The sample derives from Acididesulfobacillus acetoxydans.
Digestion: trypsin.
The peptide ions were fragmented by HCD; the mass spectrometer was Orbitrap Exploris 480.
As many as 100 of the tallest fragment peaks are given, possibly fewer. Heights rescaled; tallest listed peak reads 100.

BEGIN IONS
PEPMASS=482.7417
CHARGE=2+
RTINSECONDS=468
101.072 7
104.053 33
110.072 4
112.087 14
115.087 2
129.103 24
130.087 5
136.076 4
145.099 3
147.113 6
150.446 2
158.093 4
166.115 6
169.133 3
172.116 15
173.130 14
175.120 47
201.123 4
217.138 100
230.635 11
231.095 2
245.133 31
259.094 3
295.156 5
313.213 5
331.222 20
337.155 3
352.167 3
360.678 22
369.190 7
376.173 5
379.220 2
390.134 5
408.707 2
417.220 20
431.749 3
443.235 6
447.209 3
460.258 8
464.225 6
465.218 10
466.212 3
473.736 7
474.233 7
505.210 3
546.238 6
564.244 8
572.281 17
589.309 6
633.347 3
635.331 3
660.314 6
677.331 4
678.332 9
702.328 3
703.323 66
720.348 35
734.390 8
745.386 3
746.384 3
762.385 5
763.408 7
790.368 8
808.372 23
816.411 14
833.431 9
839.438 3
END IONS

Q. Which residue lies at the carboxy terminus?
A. Arginine, R.

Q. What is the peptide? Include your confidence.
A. MIMEERR
Certainty: 99%
Alternative assignments: -

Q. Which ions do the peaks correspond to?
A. a(2) at 217.138 | y(5)-17 at 703.323 | y(1) at 175.120 | y(5) at 720.348 | M immonium at 104.053 | b(2) at 245.133 | y(5)^2 at 360.678 | y(6)^2 at 417.220 | y(2) at 331.222 | y(4)-17 at 572.281 | y(6)-17 at 816.411 | R-17 immonium at 112.087 | y(6) at 833.431 | b(6) at 790.368 | y(3) at 460.258 | parent-17^2 at 474.233 | parent-18^2 at 473.736 | y(3)-17 at 443.235 | y(4) at 589.309 | int. MEER at 546.238 | b(3) at 376.173 | y(4)^2 at 295.156 | y(2)-18 at 313.213 | int. MEE at 390.134 | y(1)-17 at 158.093 | b(4) at 505.210 | y(5)-17^2 at 352.167 | y(5)-18 at 702.328 | int. EE at 259.094 | y(6)-17^2 at 408.707

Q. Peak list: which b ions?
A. b2, b3, b4 and b6.